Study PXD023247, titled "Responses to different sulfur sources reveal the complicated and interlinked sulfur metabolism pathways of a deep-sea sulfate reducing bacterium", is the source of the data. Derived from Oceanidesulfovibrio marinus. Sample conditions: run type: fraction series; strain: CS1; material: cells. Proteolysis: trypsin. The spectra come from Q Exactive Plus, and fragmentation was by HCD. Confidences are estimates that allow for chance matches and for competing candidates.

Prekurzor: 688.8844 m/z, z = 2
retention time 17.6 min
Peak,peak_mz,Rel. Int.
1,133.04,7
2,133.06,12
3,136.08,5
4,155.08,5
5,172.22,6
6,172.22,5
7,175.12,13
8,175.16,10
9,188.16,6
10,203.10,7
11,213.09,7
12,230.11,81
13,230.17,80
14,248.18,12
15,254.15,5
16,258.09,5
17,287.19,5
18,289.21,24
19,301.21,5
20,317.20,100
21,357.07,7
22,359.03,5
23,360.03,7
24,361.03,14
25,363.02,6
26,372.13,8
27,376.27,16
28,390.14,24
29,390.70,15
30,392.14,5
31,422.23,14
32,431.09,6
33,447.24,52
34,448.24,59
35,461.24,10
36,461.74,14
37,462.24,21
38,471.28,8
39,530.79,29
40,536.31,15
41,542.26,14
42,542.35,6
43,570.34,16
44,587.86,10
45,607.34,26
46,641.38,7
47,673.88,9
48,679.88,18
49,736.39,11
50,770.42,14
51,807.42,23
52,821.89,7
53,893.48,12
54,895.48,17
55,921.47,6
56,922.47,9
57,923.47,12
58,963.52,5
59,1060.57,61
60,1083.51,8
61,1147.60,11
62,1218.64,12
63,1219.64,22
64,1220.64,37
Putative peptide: [TMT6plex]-SPGVAEAC[Carbamidomethyl]K[TMT6plex] (99%)
Explained intensity: 42%
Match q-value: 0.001
Source protein: Malate dehydrogenase (DQK91_21620, A0A6P1ZBZ7)
Residues: 40-48
Species: Oceanidesulfovibrio marinus
Measured neutral mass: 1375.754 Da
Cleavage: one end was not made by the enzyme
Residues whose order the peaks leave open: none
Fragment ions: imm. C(cam) = 133.04 | cleaved tag = 230.17 | int PGV = 254.15 | a1 = 289.21 | b1 = 317.20 | y1 = 376.27 | b3 = 471.28 | y8++ = 530.79 | y2 = 536.31 | a4 = 542.35 | b4 = 570.34 | y3 = 607.34 | b5 = 641.38 | prec-H2O++ = 679.88 | y4 = 736.39 | b6 = 770.42 | y5 = 807.42 | y7 = 963.52 | y8 = 1060.57